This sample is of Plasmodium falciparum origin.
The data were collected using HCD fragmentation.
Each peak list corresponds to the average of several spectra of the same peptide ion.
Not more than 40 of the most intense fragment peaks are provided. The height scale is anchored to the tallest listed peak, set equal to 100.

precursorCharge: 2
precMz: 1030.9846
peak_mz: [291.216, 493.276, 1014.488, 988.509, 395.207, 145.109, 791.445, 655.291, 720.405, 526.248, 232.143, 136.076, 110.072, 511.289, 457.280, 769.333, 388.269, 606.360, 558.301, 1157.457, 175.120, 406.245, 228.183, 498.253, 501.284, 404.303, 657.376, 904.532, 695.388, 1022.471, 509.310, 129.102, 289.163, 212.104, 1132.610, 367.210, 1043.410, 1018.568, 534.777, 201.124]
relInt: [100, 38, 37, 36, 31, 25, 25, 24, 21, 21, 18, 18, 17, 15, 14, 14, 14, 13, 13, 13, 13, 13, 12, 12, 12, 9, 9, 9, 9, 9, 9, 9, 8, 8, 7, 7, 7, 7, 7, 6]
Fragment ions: 291.216 y1 +K[iTRAQ4plex], 406.245 y2 +D, 493.276 y3 +S, 606.360 y4 +I, 720.405 y5 +N, 791.445 y6 +A, 904.532 y7 +L, 1018.568 y8 +N, 1132.610 y9 +N, 232.143 b1 +[iTRAQ4plex]-S, 395.207 b2 +Y, 526.248 b3 +M, 655.291 b4 +E, 769.333 b5 +N, 1043.410 b7 +C[Carbamidomethyl]N, 1157.457 b8 +N, 558.301 y9-NH3²⁺, 367.210 a2, 498.253 a3, 1022.471 p-NH3²⁺, 201.124 int(IS), 136.076 imm Y, 145.109 tag ion
Proposed sequence: [iTRAQ4plex]-SYMENC[Carbamidomethyl]NNLANISDK[iTRAQ4plex]
Estimated confidence: very high
Modifications: an iTRAQ 4-plex tag on the N-terminus, carbamidomethylation on C6 and an iTRAQ 4-plex tag on K15
Chemical formula: C79[13C]6H137N23[15N]2O30S2
Share of listed intensity explained: 66%
Bond coverage: 14 of 14